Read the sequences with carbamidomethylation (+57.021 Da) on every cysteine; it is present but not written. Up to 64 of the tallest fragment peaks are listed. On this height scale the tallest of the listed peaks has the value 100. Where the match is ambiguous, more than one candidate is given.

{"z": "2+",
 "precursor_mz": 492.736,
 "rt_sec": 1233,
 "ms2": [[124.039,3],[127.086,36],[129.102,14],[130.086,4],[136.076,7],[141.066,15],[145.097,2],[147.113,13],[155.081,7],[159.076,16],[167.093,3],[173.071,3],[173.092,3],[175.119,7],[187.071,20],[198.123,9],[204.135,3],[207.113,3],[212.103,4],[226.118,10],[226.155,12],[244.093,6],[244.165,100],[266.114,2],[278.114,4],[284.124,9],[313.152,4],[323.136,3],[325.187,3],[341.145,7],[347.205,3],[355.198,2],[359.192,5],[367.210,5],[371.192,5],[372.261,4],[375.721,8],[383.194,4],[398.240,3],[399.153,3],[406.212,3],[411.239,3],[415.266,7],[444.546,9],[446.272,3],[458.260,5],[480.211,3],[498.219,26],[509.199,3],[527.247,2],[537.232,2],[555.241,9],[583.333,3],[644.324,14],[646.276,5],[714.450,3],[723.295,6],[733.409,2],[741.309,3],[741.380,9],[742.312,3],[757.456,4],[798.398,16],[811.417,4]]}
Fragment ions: 147.11 = y1 +K | 244.17 = y2 +P | 359.19 = y3 +D | 458.26 = y4 +V | 644.32 = y6 +GE | 741.38 = y7 +P | 371.19 = y7^2 | 798.40 = y8 +G | 187.07 = b2 +GQ[Deamidated] | 244.09 = b3 +G | 341.15 = b4 +P | 741.31 = b8 | 129.10 = y1-H2O | 130.09 = y1-NH3 | 226.16 = y2-H2O | 323.14 = b4-H2O | 509.20 = b6-H2O | 723.30 = b8-H2O | 159.08 = a2 | 313.15 = a4 | 127.09 = internal-GP-CO | 155.08 = internal-GP | 212.10 = internal-GPG | 284.12 = internal-Q[Deamidated]GP | 383.19 = internal-PGEV | 498.22 = internal-PGEVD
Ranking:
  GQ[Deamidated]GPGEVDPK, 0.99
PTMs: deamidation on Q2
Molecular formula: C41H65N11O17
Calculated monoisotopic mass: 983.4560 Da
Backbone bonds with an ion: 7 of 9
Protein: NADH dehydrogenase [ubiquinone] 1 beta subcomplex subunit 7 (NDUFB7, P17568)
Taxon: Homo sapiens

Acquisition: The sample comes from Homo sapiens. Experimental condition: clinical group: histologically normal; time: adult; material: heart; extract: basic reversed-phase peptide fractionation; method: basic reversed-phase fractionation, LTQ Orbitrap Elite; fraction: 21. Enzyme used for proteolysis: trypsin. Precursor fragmentation: HCD.